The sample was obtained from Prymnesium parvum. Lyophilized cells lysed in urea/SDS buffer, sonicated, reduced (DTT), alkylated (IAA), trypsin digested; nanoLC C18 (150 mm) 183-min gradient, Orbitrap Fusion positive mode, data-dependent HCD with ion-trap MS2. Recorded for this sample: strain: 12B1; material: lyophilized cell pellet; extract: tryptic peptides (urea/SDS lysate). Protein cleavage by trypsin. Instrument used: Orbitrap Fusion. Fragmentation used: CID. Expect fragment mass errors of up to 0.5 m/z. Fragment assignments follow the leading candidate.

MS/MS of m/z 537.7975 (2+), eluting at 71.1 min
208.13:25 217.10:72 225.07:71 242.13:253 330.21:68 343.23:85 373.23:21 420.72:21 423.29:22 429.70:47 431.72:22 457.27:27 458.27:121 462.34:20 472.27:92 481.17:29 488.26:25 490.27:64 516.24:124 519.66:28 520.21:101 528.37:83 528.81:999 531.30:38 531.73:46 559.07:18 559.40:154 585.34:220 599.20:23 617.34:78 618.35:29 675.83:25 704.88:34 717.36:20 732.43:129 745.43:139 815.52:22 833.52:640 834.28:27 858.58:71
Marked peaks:
225.07 b2-NH3
242.13 b2
343.23 b3
373.23 y3
472.27 b4-H2O
488.26 y4
490.27 b4
528.81 parent-H2O²⁺
559.40 a5
585.34 y5
732.43 y6
815.52 y7-H2O
833.52 y7
Sequence: LQTFPDVVR (prob. 0.99)
Elemental formula: C49H79N13O14
Error: -6.0 ppm
Measured neutral mass: 1073.580 Da